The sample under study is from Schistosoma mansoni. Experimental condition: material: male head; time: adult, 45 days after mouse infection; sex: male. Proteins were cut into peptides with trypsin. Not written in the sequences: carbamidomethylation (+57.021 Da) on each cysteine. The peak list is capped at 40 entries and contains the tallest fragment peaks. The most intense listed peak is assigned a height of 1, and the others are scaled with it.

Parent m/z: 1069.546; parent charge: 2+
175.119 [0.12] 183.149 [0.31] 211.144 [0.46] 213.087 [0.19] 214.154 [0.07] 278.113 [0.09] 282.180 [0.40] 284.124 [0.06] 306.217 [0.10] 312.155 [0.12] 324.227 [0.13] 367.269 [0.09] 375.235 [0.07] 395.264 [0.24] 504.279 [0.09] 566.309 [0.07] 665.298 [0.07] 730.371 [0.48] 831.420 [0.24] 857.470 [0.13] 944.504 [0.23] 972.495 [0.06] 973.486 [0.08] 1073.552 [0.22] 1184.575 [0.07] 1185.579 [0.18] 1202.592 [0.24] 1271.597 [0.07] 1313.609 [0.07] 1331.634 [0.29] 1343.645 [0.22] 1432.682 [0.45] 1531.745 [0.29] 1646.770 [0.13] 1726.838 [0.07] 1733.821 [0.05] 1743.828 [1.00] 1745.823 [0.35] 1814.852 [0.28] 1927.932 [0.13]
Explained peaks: y1 (175.12); a2 (183.15); b2 (211.14); internal PD (213.09); internal PIA (282.18); internal APD (284.12); b3-18 (306.22); internal PDV (312.16); b3 (324.23); a4 (367.27); y3 (375.24); b4 (395.26); y4 (504.28); y6 (730.37); y7 (831.42); y8 (944.50); y9 (1073.55); y10-18 (1184.58); y10 (1202.59); y11-18 (1313.61); y11 (1331.63); y12 (1432.68); y13 (1531.75); y14 (1646.77); y15 (1743.83); y16 (1814.85); y17 (1927.93)
Top candidate: LPIAPDVTEEELTPEEISR
Estimated probability: 0.99
Molecular formula: C93H152N22O35
Monoisotopic mass: 2137.0790 Da
Matched intensity: 81%
Bonds covered: 15 of 18
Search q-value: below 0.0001
Protein's organism: Schistosoma mansoni